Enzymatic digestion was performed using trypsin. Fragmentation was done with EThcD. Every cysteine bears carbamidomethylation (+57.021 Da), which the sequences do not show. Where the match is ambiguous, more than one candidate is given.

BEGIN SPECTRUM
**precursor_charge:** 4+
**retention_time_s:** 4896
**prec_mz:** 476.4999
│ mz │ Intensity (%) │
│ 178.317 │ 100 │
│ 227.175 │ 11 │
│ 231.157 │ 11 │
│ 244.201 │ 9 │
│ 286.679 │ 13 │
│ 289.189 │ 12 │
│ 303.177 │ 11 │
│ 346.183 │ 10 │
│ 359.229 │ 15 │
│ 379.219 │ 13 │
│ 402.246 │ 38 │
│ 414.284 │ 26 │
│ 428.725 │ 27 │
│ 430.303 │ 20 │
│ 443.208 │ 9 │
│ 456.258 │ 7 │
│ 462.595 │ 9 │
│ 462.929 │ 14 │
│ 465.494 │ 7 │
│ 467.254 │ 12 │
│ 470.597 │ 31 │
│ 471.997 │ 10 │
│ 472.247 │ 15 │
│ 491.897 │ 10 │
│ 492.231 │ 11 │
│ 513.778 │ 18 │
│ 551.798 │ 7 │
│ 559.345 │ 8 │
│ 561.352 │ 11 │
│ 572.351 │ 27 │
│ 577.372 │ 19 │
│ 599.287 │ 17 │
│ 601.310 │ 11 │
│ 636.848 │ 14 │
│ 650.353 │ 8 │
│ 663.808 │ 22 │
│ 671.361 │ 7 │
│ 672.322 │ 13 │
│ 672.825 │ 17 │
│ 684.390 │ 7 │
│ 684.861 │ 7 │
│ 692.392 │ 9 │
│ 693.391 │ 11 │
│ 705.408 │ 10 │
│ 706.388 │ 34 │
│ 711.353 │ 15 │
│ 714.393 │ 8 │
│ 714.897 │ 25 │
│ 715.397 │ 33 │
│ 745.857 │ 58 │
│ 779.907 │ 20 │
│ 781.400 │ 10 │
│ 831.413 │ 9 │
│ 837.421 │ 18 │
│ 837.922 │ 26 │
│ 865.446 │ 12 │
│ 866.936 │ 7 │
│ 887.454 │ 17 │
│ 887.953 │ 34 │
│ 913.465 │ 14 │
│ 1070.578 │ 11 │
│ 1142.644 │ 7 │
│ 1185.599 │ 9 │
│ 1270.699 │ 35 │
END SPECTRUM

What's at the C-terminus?
It is lysine (K).

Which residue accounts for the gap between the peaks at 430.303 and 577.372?
That is a gap of 147.069, so it matches phenylalanine (F) (residue mass 147.068).

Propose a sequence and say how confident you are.
RGDEVHMLTTGEFAVLK 98%

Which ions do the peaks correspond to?
- 745.86: c13++
- 887.95: c16++ iso1
- 414.28: z4
- 837.92: z15++ iso1
- 663.81: b12++
- 430.30: y4
- 779.91: z14++
- 577.37: y5
- 837.42: z15++
- 887.45: c16++
- 672.83: c12++ iso1
- 599.29: b11++
- 472.25: precursor-NH3++++
- 711.35: c6
- 672.32: c12++
- 289.19: y5++
- 231.16: c2
- 561.35: z5
- 492.23: b13+++ iso1
- 472.00: precursor-H2O++++
- 491.90: b13+++
- 346.18: c3
- 714.39: y13-H2O++

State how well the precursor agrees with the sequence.
With a calculated m/z of 476.4990, the error comes to +1.9 ppm.